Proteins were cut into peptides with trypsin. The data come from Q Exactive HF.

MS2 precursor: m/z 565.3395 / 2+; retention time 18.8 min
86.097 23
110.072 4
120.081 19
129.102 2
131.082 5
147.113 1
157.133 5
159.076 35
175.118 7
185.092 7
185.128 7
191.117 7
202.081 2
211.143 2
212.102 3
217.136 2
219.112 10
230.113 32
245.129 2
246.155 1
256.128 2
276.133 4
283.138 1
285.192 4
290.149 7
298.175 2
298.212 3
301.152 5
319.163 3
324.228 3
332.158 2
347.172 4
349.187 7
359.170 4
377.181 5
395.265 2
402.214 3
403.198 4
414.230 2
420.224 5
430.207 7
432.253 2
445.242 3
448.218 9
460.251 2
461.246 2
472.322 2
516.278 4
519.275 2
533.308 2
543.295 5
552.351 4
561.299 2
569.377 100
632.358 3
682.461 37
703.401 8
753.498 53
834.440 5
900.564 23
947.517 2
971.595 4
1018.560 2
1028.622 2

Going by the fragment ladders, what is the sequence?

The precursor has m/z 565.3395 and charge 2+, which gives a neutral mass of 1128.664 Da.

y series, read from the C-terminus, starting from water plus a proton (19.018):
y1 175.118: +156.100 = R
y2 246.155: +71.037 = A
y4 472.322: +226.167 = maybe L/I + L/I
y5 569.377: +97.055 = P
y6 682.461: +113.084 = L/I
y7 753.498: +71.037 = A
y8 900.564: +147.066 = F
y9 971.595: +71.031 = A
y10 1028.622: +57.027 = G
Remaining mass between the last y ion and MH+: 101.05 = T

b series, reading in from the N-terminus, initial value a proton (1.007):
b2 159.076: +158.069 = a gap, perhaps A + S, or G + T
b3 230.113: +71.037 = A
b4 377.181: +147.068 = F
b5 448.218: +71.037 = A
b6 561.299: +113.081 = L/I

Together the steps give TGAFALP<gap 226.167>AR, with each open stretch written as its mass. I and L are not distinguished.

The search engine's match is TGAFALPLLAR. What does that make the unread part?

- LL: calculated 226.168, observed 226.167
Whole peptide: calculated 1128.666 Da, measured 1128.664.

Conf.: 99%
Ions assigned:
imm L/I: 86.097
imm F: 120.081
a(2): 131.082
int. AL-CO: 157.133
b(2): 159.076
y(1): 175.118
int. AL: 185.128
int. AF-CO: 191.117
int. LP: 211.143
b(3)-H2O: 212.102
int. AF: 219.112
b(3): 230.113
y(2): 246.155
int. GAF: 276.133
y(5)²⁺: 285.192
int. AFA: 290.149
int. LLA: 298.212
int. LPL: 324.228
int. GAFA: 347.172
a(4): 349.187
b(4)-H2O: 359.170
b(4): 377.181
int. ALPL: 395.265
a(5): 420.224
b(5)-H2O: 430.207
b(5): 448.218
y(4): 472.322
a(6): 533.308
b(6)-H2O: 543.295
y(5)-NH3: 552.351
b(6): 561.299
y(5): 569.377
y(6): 682.461
y(7): 753.498
y(8): 900.564
y(9): 971.595
y(10): 1028.622